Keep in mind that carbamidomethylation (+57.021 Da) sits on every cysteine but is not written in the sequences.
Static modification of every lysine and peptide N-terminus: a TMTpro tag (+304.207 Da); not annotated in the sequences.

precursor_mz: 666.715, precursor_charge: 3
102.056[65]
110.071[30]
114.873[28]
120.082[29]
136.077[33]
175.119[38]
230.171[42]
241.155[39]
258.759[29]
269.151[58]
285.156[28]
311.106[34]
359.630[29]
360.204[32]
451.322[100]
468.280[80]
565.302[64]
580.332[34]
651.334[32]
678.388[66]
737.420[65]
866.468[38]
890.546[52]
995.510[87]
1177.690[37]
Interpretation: YPTAEEILVLGGYLR
Match confidence: 0.99
Modifications: only the fixed ones
Elemental formula: C87[13C]7H149N19[15N]2O26
Calculated mass: 1997.1158 Da
Explained intensity: 50%
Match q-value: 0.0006
Source protein: Phostensin (Ppp1r18, Q8BQ30)
Taxon: Mus musculus
Measured neutral mass: 1997.123 Da
Residues the ladder does not order: P2-A4, L8-V9, G11-L14
Ions assigned: {"175.119": "y1", "565.302": "y5", "678.388": "y6", "890.546": "y8", "468.280": "b1", "737.420": "b4", "866.468": "b5", "995.510": "b6", "102.056": "imm E", "136.077": "imm Y"}

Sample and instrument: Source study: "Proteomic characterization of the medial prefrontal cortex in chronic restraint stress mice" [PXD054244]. The sample originates from Mus musculus. Sample details: material: medial prefrontal cortex. The protein sample was treated with trypsin for digestion. Analysis was carried out on Orbitrap Fusion Lumos.